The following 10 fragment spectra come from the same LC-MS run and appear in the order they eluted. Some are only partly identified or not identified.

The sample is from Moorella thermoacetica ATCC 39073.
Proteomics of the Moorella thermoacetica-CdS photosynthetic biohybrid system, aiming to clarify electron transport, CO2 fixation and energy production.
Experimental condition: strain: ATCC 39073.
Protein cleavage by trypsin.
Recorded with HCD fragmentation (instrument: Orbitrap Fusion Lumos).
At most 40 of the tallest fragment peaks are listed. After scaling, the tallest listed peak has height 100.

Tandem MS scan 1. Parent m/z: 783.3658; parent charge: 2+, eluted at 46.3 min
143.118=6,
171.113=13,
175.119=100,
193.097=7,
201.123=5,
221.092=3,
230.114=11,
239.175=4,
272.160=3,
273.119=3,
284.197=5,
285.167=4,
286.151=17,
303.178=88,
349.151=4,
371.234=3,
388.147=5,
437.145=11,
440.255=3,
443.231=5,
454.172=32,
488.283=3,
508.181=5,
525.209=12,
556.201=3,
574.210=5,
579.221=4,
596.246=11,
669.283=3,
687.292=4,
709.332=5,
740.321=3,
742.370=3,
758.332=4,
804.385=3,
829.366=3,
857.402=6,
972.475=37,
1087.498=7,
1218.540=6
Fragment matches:
- 175.119: y1
- 303.178: y2
- 454.172: y3
- 525.209: y4
- 596.246: y5
- 709.332: y6
- 171.113: b2
- 284.197: b3
- 742.370: b8
- 857.402: b9
- 285.167: y2-H2O
- 286.151: y2-NH3
- 437.145: y3-NH3
- 508.181: y4-NH3
- 579.221: y5-NH3
- 143.118: a2
- 201.123: int. IS
- 272.160: int. AIS
- 273.119: int. SGQ
- 388.147: int. SGQD
ID: VAISGQDADLAAC(+47.98)QR
Match confidence: high, 90%
Modifications: trioxidation on C13; Measured neutral mass: 1564.717 Da

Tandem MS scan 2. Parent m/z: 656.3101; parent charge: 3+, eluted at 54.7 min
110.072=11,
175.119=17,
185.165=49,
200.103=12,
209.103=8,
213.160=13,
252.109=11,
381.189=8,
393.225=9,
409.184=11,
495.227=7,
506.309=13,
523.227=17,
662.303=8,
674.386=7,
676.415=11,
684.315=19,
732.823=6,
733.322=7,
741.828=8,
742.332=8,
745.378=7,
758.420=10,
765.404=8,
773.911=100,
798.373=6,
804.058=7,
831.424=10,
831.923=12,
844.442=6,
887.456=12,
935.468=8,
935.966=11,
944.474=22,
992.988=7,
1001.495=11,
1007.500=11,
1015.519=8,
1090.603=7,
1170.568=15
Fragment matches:
- 175.119: y1
- 674.386: y6
- 741.828: y14²⁺
- 798.373: y15²⁺
- 200.103: b2
- 732.823: y14-H2O²⁺
- 733.322: y14-NH3²⁺
- 742.332: y14²⁺ isotope
ID: AQTALDGVQAQGDELTGVR + a calcium ion in place of two protons (+37.947 Da) (site open)
Match confidence: low, 40%
Measured neutral mass: 1965.908 Da

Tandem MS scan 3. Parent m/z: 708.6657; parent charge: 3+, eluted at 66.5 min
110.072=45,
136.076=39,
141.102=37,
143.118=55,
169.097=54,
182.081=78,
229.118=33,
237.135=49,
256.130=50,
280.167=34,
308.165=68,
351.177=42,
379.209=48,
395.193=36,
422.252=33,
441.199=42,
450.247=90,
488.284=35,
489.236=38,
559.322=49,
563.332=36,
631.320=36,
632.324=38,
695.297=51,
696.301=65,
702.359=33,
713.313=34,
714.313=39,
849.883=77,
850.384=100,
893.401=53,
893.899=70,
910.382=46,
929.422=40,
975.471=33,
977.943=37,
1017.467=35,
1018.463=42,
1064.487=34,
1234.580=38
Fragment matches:
- 849.883: y17²⁺
- 893.401: y18²⁺
- 143.118: a2
- 850.384: y17²⁺ isotope
- 893.899: y18²⁺ isotope
ID: GLPASPGAASGQVVFDADDAEK and a sodium ion in place of a proton (+21.982 Da), position not fixed by the fragments
Match confidence: low, 40%
Other possibilities: C(+57.02)MAC(+57.02)INYC(+57.02)PAIRPGRER - very low, 15%
Measured neutral mass: 2122.975 Da

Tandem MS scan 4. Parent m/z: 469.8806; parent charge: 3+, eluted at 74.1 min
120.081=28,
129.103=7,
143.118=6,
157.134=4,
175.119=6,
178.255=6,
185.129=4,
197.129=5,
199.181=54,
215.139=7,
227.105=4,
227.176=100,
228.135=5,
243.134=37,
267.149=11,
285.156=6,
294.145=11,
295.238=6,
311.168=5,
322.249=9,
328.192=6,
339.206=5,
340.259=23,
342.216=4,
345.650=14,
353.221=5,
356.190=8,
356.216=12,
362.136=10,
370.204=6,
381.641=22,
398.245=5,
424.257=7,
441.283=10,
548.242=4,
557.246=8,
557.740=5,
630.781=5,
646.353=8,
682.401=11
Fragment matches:
- 646.353: y7
- 557.246: y12²⁺
- 630.781: y13²⁺
- 129.103: y1-H2O
- 548.242: y12-H2O²⁺
- 267.149: a2
- 120.081: immonium F
ID: FFGLGSDGTVGANK and a potassium ion in place of a proton (+37.956 Da), position not fixed by the fragments
Match confidence: low, 40%
Measured neutral mass: 1406.620 Da

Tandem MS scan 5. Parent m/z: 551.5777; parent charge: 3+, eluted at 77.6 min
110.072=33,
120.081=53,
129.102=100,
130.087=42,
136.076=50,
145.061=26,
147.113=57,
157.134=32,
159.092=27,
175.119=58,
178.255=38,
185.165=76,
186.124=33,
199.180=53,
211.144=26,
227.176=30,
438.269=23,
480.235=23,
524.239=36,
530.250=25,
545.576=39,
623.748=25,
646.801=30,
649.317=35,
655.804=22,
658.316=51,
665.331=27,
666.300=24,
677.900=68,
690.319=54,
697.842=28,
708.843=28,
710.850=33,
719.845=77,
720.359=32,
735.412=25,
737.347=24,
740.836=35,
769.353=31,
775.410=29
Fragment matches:
- 147.113: y1
- 665.331: y6
- 646.801: y11²⁺
- 690.319: y12²⁺
- 740.836: y13²⁺
- 769.353: y14²⁺
- 129.102: y1-H2O
- 130.087: y1-NH3
- 658.316: y12-CH4SO²⁺
- 708.843: y13-CH4SO²⁺
- 737.347: y14-CH4SO²⁺
- 145.061: a2
- 530.250: p-CH4SO³⁺
- 545.576: p-H2O³⁺
- 120.081: immonium F
ID: DGTSVEFTIGSNIM(+15.99)K with a calcium ion in place of two protons (+37.947 Da) (unlocalised)
Match confidence: low, 40%
Measured neutral mass: 1651.711 Da

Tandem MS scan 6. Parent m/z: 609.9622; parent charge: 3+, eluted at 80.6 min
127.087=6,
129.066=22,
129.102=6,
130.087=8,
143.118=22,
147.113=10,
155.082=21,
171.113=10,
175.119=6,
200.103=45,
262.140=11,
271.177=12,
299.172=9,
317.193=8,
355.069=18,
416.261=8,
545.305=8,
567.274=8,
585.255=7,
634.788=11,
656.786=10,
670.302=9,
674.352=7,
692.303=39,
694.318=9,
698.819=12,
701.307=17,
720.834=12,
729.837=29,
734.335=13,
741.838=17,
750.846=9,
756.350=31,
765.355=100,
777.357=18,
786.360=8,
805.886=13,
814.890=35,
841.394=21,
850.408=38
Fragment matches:
- 147.113: y1
- 262.140: y2
- 694.318: y13²⁺
- 729.837: y14²⁺
- 765.355: y15²⁺
- 814.890: y16²⁺
- 850.408: y17²⁺
- 567.274: y17³⁺
- 129.066: b2
- 200.103: b3
- 299.172: b4
- 129.102: y1-H2O
- 130.087: y1-NH3
- 720.834: y14-H2O²⁺
- 756.350: y15-H2O²⁺
- 805.886: y16-H2O²⁺
- 271.177: a4
- 143.118: int. AV-CO
- 171.113: int. AV
ID: GAAVAAASTILSESEAVDK plus a calcium ion in place of two protons (+37.947 Da), site not determined
Match confidence: low, 40%
Measured neutral mass: 1826.865 Da

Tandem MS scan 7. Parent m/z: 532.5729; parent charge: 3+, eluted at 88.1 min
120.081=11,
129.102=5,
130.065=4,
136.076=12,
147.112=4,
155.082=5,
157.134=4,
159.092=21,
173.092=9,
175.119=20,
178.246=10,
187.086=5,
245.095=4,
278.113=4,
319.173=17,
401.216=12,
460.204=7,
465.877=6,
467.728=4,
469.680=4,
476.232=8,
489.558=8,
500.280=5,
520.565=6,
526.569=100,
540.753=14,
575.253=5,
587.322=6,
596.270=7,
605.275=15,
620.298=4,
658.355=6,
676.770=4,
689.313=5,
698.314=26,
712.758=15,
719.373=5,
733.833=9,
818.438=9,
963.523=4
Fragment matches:
- 175.119: y1
- 401.216: y3
- 500.280: y4
- 658.355: y6
- 540.753: y10²⁺
- 605.275: y11²⁺
- 698.314: y12²⁺
- 465.877: y12³⁺
- 733.833: y13²⁺
- 489.558: y13³⁺
- 596.270: y11-H2O²⁺
- 689.313: y12-H2O²⁺
- 173.092: a2
- 526.569: p-H2O³⁺
- 159.092: immonium W
ID: EAWEEALAASVPER with a calcium ion in place of two protons (+37.947 Da); the site is not settled
Match confidence: high, 90%
Measured neutral mass: 1594.697 Da

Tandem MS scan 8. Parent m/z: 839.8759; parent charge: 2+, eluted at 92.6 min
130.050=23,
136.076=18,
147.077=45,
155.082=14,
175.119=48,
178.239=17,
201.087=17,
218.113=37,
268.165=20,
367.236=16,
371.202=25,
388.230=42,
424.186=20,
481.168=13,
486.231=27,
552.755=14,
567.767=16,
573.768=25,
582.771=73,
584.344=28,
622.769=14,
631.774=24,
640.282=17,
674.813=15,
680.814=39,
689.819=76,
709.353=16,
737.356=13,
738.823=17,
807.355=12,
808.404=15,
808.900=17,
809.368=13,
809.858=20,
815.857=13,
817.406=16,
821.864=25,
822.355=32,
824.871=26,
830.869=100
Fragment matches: none
ID: none found
Measured neutral mass: 1677.737 Da

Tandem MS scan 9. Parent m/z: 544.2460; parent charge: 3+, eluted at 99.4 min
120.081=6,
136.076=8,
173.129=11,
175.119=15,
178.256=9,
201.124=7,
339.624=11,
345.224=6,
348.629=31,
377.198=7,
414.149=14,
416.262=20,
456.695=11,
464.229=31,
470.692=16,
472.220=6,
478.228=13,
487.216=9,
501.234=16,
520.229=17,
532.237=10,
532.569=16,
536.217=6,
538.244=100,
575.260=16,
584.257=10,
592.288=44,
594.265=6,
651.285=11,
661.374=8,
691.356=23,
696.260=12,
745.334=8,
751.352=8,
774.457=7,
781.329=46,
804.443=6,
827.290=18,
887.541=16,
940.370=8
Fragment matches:
- 175.119: y1
- 377.198: y3
- 464.229: y4
- 592.288: y5
- 691.356: y6
- 804.443: y7
- 594.265: y10²⁺
- 651.285: y11²⁺
- 472.220: y12³⁺
- 751.352: y13²⁺
- 501.234: y13³⁺
- 696.260: b6
- 827.290: b7
- 940.370: b8
- 575.260: y5-NH3
- 536.217: y9-NH3²⁺
- 538.244: p-H2O³⁺
- 173.129: int. SI-CO
- 201.124: int. SI
ID: ESINVDMIVQSAMR with a calcium ion in place of two protons (+37.947 Da); the site is not settled
Match confidence: high, 90%
Measured neutral mass: 1629.716 Da

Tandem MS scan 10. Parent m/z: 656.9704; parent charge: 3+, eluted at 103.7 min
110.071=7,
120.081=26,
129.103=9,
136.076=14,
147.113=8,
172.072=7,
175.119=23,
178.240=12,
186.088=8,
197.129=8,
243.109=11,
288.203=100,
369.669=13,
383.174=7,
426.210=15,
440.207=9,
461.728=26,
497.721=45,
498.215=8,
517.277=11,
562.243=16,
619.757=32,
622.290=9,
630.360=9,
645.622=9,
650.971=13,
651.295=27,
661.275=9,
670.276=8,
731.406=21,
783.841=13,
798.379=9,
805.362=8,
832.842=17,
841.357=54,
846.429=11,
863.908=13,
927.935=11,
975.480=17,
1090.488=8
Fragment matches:
- 175.119: y1
- 288.203: y2
- 517.277: y4
- 630.360: y5
- 731.406: y6
- 846.429: y7
- 975.480: y8
- 798.379: y13²⁺
- 863.908: y14²⁺
- 927.935: y16²⁺
- 172.072: b2
- 243.109: b3
- 650.971: p-H2O³⁺
- 651.295: p-NH3³⁺
ID: NGAMLQIIDEDTLNDLR with a calcium ion in place of two protons (+37.947 Da) (unlocalised)
Match confidence: high, 90%
Measured neutral mass: 1967.889 Da